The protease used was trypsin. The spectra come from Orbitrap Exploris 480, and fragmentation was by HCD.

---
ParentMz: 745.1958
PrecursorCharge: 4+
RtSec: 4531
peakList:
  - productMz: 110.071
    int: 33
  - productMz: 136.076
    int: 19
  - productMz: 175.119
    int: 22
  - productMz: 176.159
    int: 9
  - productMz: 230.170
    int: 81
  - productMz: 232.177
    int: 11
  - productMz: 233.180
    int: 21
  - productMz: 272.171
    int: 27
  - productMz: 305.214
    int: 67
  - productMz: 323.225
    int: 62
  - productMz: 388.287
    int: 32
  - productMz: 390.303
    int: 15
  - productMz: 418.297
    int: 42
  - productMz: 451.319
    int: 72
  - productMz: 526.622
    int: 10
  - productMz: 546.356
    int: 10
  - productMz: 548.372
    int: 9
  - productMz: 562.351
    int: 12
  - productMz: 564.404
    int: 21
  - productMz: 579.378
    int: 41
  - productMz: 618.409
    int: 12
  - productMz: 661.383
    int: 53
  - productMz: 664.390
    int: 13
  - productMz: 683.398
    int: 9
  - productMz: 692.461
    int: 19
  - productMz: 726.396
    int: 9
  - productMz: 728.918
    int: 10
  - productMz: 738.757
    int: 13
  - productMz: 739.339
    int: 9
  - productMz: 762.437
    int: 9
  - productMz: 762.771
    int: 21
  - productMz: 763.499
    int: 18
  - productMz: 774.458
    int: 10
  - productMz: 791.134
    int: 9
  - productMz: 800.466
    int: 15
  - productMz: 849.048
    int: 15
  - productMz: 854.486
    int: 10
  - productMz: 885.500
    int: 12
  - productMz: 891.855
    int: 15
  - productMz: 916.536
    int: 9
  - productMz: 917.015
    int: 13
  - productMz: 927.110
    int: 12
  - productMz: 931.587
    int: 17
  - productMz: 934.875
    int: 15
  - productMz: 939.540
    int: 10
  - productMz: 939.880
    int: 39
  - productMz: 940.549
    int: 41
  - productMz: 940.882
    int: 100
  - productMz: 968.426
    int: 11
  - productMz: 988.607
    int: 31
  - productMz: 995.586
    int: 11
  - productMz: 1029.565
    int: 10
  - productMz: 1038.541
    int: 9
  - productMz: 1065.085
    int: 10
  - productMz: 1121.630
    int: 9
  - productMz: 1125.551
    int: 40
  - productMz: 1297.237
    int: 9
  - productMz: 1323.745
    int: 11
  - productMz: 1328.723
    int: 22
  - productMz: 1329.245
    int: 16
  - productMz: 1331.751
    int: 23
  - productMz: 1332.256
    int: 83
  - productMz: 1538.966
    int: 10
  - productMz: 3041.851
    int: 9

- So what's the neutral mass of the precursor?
  By the relation M = (m/z − 1.00728) × 4, M is 2976.754 Da.

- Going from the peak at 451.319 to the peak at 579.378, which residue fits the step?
  Gap of 128.059 observed, consistent with residue mass 128.059 for glutamine (Q).

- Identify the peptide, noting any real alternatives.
  [TMTpro]-IQDWYDK[TMTpro]K[TMTpro]GPAAIQK[TMTpro]
Assignment confidence: 0.99

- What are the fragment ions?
  451.319: y1+
579.378: y2+
692.461: y3+
763.499: y4+
931.587: y6+
988.607: y7+
927.110: y9++
618.409: y9+++
418.297: b1+
546.356: b2+
661.383: b3+
1125.551: b6+
995.586: b8++
762.771: b12+++
800.466: b13+++
562.351: y2-NH3+
390.303: a1+
136.076: Y immonium
305.214: intact tag

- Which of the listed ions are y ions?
  y1, y2, y3, y4, y6, y7 and y9.